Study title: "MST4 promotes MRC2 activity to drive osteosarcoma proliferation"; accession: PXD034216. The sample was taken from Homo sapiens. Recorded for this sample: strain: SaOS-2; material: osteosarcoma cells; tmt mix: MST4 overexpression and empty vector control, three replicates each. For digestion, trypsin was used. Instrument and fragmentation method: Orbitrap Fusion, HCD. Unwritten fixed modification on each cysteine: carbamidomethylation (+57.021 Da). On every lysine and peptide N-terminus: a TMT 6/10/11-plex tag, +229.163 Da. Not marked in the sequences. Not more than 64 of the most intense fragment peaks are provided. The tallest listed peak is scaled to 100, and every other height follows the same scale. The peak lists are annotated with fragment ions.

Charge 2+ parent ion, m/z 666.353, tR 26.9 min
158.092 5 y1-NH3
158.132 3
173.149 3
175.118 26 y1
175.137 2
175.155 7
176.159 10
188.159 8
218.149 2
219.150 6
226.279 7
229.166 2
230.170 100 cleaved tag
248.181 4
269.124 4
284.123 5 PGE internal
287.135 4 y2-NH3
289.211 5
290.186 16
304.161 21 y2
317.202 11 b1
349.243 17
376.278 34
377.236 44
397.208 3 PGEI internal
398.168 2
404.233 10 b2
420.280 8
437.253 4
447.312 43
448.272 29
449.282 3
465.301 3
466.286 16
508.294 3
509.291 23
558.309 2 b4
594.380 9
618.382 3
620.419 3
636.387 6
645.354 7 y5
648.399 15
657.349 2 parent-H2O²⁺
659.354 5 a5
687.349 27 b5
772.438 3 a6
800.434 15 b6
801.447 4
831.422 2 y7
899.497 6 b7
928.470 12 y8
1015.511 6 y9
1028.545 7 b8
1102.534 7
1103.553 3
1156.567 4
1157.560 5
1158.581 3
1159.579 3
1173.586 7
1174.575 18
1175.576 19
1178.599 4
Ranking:
- SSPGEIVEER (0.99)
Elemental formula: C53[13C]4H95N14[15N]O21
Theoretical neutral mass: 1330.6931 Da
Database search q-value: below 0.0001
Organism: Homo sapiens
Precursor neutral mass: 1330.691 Da